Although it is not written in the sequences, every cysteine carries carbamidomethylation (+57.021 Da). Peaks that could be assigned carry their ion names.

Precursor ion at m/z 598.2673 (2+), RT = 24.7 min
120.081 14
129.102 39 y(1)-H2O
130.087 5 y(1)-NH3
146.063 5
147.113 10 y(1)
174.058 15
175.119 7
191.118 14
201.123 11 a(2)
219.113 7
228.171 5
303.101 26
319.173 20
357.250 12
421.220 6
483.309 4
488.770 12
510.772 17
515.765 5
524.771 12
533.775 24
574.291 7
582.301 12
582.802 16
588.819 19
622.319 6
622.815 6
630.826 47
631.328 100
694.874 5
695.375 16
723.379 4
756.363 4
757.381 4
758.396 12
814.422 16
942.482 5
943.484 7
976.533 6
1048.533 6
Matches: {"DLCCHLSYK": 0.60}

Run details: The biological material was derived from Homo sapiens. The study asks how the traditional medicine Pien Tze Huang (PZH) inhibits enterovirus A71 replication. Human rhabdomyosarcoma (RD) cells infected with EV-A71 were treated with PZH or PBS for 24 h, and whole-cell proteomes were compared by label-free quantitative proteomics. Recorded for this sample: strain: RD cell line; EV-A71 strain H; material: cells; medium: DMEM with 2% FBS; treatment: EV-A71 infection + vehicle (PBS); dose: MOI 0.01; time: 24 h. Proteolysis was carried out with trypsin. The instrument was Q Exactive HF, and the fragmentation method was HCD.